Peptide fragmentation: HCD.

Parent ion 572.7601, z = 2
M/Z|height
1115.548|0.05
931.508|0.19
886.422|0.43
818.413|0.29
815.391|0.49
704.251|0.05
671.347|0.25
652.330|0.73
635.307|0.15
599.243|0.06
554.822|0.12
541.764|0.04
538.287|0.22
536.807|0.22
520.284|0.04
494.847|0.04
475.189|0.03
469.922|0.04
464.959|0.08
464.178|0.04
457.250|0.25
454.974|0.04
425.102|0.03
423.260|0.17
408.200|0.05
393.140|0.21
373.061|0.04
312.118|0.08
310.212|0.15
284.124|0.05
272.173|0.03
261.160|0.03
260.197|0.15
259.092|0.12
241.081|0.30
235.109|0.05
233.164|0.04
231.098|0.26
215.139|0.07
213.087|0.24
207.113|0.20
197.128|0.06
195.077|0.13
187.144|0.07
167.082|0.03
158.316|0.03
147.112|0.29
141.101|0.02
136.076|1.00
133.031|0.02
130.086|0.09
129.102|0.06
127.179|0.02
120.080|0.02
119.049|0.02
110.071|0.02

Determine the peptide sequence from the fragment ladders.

The neutral mass is 1143.506 Da for the 2+ precursor at m/z 572.7601.

y ions: C-terminus first, starting mass water plus a proton (19.018):
y1 147.112: +128.094 = K
y2 260.197: +113.085 = L/I
y3 423.260: +163.063 = Y
y4 538.287: +115.027 = D
y5 652.330: +114.043 = N
y6 815.391: +163.061 = Y
y7 886.422: +71.031 = A
What is left from the last y ion to MH+: 258.09 = maybe E + E

These singly charged ions give only part of the sequence: <258.09>AYNDYLK. Read L as L or I.

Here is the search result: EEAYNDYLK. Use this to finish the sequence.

EE accounts for the 258.09 gap (calc. 258.085).
Whole peptide: calculated 1143.508 Da, measured 1143.506.

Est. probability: 0.99
Assignments:
y1-H2O	129.102
y1-NH3	130.086
immonium Y	136.076
y1	147.112
AY-CO internal	207.113
a2	231.098
AY internal	235.109
b2-H2O	241.081
b2	259.092
y2	260.197
b3-H2O	312.118
YND internal	393.140
y6 2+	408.200
y3	423.260
AYND internal	464.178
y4	538.287
y5-NH3	635.307
y5	652.330
b6-H2O	704.251
y6	815.391
y7	886.422